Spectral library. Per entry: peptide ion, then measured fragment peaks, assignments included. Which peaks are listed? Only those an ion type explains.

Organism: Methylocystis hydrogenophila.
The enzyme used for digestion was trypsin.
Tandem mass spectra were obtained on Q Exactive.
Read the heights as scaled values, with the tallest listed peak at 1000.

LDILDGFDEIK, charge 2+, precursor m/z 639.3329
120.081,"362" "imm(F)"
129.102,"151" "y1-H2O"
130.087,"94" "y1-NH3"
147.113,"190" "y1"
199.180,"267" "internal IL-CO"
201.123,"386" "a2"
215.139,"295" "internal EI-CO"
227.176,"92" "internal IL"
229.118,"704" "b2"
243.133,"217" "internal EI"
245.076,"89" "internal DE"
260.197,"167" "y2"
342.203,"479" "b3"
371.229,"79" "y3-H2O"
389.239,"130" "y3"
504.265,"122" "y4"
708.356,"500" "y6"
823.383,"1000" "y7"
936.467,"807" "y8"
1049.552,"316" "y9"
1164.578,"295" "y10"
Probability: 0.99

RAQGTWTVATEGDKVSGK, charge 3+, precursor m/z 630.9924
145.061,"209" "internal SG"
159.091,"302" "imm(W)"
201.123,"255" "internal TV"
291.166,"246" "y3"
392.198,"277" "b7-H2O++"
401.205,"313" "b7++"
441.732,"375" "b8-H2O++"
460.739,"167" "y9++"
496.257,"297" "y10++"
514.274,"380" "b5"
518.329,"207" "y5"
690.378,"476" "y7"
700.353,"475" "b6"
783.389,"571" "b7-H2O"
801.401,"1000" "b7"
819.421,"332" "y8"
872.472,"168" "a8"
900.467,"421" "b8"
920.467,"715" "y9"
971.509,"215" "b9"
973.498,"199" "y10-H2O"
991.505,"861" "y10"
1090.574,"175" "y11"
Probability: 0.99

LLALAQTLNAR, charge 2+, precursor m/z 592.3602
86.097,"1000" "imm(L/I)"
157.134,"191" "internal LA-CO"
175.119,"161" "y1"
185.129,"206" "internal LA"
199.181,"769" "a2"
227.176,"725" "b2"
256.165,"71" "internal ALA"
298.213,"643" "b3"
360.199,"77" "y3"
369.251,"103" "internal LALA"
473.287,"93" "y4"
574.331,"289" "y5"
702.390,"435" "y6"
773.427,"872" "y7"
886.510,"406" "y8"
957.547,"799" "y9"
Probability: 0.99

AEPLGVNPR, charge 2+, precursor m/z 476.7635
70.066,"665" "imm(P)"
72.081,"87" "imm(V)"
84.045,"42" "imm(E-H2O)"
86.097,"196" "imm(L/I)"
102.055,"126" "imm(E)"
173.092,"358" "a2"
175.119,"84" "y1"
183.149,"553" "internal PL-CO"
201.087,"213" "b2"
211.144,"248" "internal PL"
214.119,"34" "internal VN"
268.166,"36" "internal PLG"
272.172,"60" "y2"
376.724,"1000" "y7++"
386.214,"67" "y3"
485.285,"46" "y4"
542.304,"845" "y5"
655.388,"329" "y6"
752.442,"460" "y7"
Probability: 0.99

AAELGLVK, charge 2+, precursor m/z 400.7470
72.081,"311" "imm(V)"
84.081,"135" "imm(K-NH3)"
86.097,"330" "imm(L/I)"
102.055,"165" "imm(E)"
115.087,"1000" "a2"
129.102,"159" "y1-H2O"
130.086,"57" "y1-NH3"
143.081,"662" "b2"
147.113,"211" "y1"
173.092,"75" "internal AE-CO"
201.087,"116" "internal AE"
246.181,"209" "y2"
272.124,"106" "b3"
284.196,"70" "internal LGL"
300.155,"76" "internal ELG"
413.239,"56" "internal ELGL"
416.287,"268" "y4"
529.371,"285" "y5"
640.403,"102" "y6-H2O"
658.413,"355" "y6"
729.450,"141" "y7"
Probability: 0.99